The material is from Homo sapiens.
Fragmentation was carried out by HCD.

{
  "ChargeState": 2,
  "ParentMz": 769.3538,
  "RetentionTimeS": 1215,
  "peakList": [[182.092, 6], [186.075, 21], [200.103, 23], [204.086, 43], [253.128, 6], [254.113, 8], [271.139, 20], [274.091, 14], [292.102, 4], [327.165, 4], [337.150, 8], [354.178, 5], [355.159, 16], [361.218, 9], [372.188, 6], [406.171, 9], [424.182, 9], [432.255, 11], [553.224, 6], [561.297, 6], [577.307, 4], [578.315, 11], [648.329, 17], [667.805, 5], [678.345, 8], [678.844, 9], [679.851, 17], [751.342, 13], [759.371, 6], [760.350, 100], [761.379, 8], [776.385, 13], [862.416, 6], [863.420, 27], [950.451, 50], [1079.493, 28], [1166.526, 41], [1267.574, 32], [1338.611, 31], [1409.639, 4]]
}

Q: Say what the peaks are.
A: y3 +SVR = 361.22, y4 +A = 432.26, y5 +E = 561.30, y6 +S = 648.33, y7 +Q = 776.39, y8 +S = 863.42, y9 +S = 950.45, y10 +E = 1079.49, y11 +S = 1166.53, y12 +T = 1267.57, y13 +A = 1338.61, y14 +A = 1409.64, b2 +QA = 200.10, b3 +A = 271.14, b4 +T = 372.19, b2-H2O = 182.09, b3-H2O = 253.13, b3-NH3 = 254.11, b4-H2O = 354.18, b4-NH3 = 355.16, p-H2O++ = 760.35

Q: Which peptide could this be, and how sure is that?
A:
1) QAATSESSQSEASVR | 99%

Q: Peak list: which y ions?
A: y3, y4, y5, y6, y7, y8, y9, y10, y11, y12, y13 and y14.

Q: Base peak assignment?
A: The peak at m/z 760.350 comes from p-H2O++, that is, the whole peptide after loss of water.